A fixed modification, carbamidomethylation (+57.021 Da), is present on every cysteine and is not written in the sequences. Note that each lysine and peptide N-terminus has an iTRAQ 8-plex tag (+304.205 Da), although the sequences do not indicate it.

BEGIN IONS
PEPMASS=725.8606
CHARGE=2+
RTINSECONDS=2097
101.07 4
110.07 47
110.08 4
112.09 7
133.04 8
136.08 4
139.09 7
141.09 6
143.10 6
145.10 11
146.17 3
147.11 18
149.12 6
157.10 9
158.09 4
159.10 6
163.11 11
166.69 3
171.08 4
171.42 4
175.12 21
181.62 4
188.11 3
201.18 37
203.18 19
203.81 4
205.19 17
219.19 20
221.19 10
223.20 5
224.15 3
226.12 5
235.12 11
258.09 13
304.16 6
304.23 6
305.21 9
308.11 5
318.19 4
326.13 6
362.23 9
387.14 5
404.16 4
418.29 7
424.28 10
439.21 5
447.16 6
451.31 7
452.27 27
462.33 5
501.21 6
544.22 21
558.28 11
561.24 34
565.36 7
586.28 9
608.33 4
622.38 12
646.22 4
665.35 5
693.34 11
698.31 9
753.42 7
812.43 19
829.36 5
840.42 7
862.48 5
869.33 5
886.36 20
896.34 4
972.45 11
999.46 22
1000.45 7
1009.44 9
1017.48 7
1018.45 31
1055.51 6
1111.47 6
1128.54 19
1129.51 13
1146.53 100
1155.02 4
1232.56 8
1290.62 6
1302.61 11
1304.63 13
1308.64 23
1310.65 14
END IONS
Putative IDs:
1. FLGMHPCER	confident, 99%
Chemical formula: C56[13C]7H99N18[15N]O16S2; Calculated mass: 1449.7164 Da; Intensity explained: 30%; Cleavages seen: 7 of 8; Protein match: Coatomer subunit gamma (COPG1, A0A452E6C8); Residues: 807-815; Measured neutral mass: 1449.707 Da; Residues whose order the peaks leave open: P6-C7
Labelled peaks: 175.12 y1 | 304.16 y2 | 561.24 y4 | 698.31 y5 | 829.36 y6 | 886.36 y7 | 999.46 y8 | 452.27 b1 | 565.36 b2 | 622.38 b3 | 753.42 b4 | 158.09 y1-NH3 | 447.16 y3-NH3 | 544.22 y4-NH3 | 869.33 y7-NH3 | 424.28 a1 | 439.21 internal LGMH | 110.07 imm(H) | 112.09 imm(R-NH3) | 133.04 imm(C(cam)) | 305.21 whole tag

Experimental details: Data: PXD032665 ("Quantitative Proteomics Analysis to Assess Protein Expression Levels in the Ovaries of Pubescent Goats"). The material is from Capra hircus. Sample details: strain: Anhui white goat; material: ovary; itraq mix: prepubertal and pubertal ovaries. Protease used: trypsin. Acquisition was done on Q Exactive HF.